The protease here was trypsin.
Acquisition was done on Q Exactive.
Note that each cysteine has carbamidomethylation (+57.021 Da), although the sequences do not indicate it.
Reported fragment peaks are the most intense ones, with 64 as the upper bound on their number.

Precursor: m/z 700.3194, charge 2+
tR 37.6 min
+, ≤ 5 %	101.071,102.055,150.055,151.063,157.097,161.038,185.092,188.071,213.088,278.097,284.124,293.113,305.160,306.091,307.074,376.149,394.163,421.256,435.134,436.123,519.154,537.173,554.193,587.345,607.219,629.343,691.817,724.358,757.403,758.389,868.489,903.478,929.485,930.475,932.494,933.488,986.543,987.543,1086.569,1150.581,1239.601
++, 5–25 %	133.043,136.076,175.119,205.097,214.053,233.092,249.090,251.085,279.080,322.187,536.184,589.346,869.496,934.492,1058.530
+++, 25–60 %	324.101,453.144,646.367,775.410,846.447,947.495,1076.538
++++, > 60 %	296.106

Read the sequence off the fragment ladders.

Precursor neutral mass is 1398.624 Da (m/z 700.3194, charge state 2+).

Reading the y ions from the C-terminus, with water plus a proton (19.018) as the start:
y1 175.119: +156.101 = R
y2 322.187: +147.068 = F
y3 421.256: +99.069 = V
y5 589.346: +168.090 = a gap, perhaps A + P
y6 646.367: +57.021 = G
y7 775.410: +129.043 = E
y8 846.447: +71.037 = A
y9 947.495: +101.048 = T
y10 1076.538: +129.043 = E
y11 1239.601: +163.063 = Y
From: last y ion; to: whole peptide (MH+); difference: 160.03 = C(+57.02)

Starting from a proton (1.007), the b series reads from the N-terminus:
b2 324.101: +323.094 = a gap, perhaps C(+57.02) + Y
b3 453.144: +129.043 = E
b4 554.193: +101.049 = T

These singly charged ions give only part of the sequence: CYETAEG{168.090}VFR.

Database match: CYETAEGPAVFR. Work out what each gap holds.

The gap of 168.090 is PA, calculated 168.090.
Whole peptide: calculated 1398.624 Da, measured 1398.624.

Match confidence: very strong
Peak annotations: a2 296.11 | y6 646.37 | y9 947.50 | y10 1076.54 | y7 775.41 | y8 846.45 | b2 324.10 | b3 453.14 | a1 133.04 | y5 589.35 | y2 322.19 | y10-18 1058.53 | y1 175.12 | imm Y 136.08 | b4-18 536.18 | int. YE 293.11 | y11 1239.60 | b3-18 435.13 | y6-17 629.34 | y7-18 757.40 | b4 554.19 | imm E 102.06 | y3 421.26 | y9-18 929.49 | int. YET-18 376.15 | b2-18 306.09 | b5-18 607.22 | int. YET 394.16 | int. EGP 284.12 | y9-17 930.48 | y7-17 758.39 | y2-17 305.16